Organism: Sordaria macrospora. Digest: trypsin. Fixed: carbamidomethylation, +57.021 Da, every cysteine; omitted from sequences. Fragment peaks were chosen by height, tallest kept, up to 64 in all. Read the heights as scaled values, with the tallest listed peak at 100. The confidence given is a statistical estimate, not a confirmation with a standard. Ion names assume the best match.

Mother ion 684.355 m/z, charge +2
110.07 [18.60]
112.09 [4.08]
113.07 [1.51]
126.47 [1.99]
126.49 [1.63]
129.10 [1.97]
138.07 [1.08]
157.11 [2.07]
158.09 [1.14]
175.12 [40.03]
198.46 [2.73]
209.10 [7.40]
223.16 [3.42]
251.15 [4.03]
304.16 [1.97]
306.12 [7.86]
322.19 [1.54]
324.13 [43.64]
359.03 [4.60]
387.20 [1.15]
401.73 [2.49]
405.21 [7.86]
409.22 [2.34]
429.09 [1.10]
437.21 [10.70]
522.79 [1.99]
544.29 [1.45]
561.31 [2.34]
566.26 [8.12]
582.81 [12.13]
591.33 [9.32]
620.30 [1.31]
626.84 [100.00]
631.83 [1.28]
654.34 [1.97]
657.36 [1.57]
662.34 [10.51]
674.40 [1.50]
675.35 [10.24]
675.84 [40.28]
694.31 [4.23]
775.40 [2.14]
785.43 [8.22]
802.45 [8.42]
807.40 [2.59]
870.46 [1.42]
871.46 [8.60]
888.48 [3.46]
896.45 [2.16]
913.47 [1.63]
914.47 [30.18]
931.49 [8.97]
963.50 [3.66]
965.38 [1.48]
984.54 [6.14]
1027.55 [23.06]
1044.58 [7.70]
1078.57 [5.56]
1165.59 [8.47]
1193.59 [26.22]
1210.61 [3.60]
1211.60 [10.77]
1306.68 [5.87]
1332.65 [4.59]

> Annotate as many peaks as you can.
* 112.09 = imm. R-NH3
* 157.11 = y1-H2O+
* 158.09 = y1-NH3+
* 175.12 = y1+
* 209.10 = internal AH
* 223.16 = internal HI-CO
* 251.15 = internal HI
* 304.16 = y2+
* 306.12 = b3-H2O+
* 322.19 = internal AHI
* 324.13 = b3+
* 387.20 = y3-H2O+
* 401.73 = y6++
* 405.21 = y3+
* 409.22 = a4+
* 437.21 = b4+
* 522.79 = y8++
* 561.31 = y4+
* 566.26 = b5+
* 582.81 = y9-NH3++
* 591.33 = y9++
* 626.84 = y10++
* 657.36 = y5-NH3+
* 674.40 = y5+
* 675.35 = p-H2O++
* 675.84 = p-NH3++
* 694.31 = b6+
* 785.43 = y6-NH3+
* 802.45 = y6+
* 807.40 = b7+
* 914.47 = y7-NH3+
* 931.49 = y7+
* 963.50 = b8+
* 1027.55 = y8-NH3+
* 1044.58 = y8+
* 1165.59 = a10+
* 1193.59 = b10+

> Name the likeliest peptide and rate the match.
1) DAHIEQLRTER (prob. 99%)

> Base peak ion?
The ion observed at m/z 626.84 is y10++. It represents the last 10 residues (AHIEQLRTER), charge 2+.

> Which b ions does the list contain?
b3, b4, b5, b6, b7, b8 and b10.

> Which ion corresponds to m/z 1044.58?
That's y8+ at m/z 1044.58, in other words the last 8 residues (IEQLRTER), charge 1+.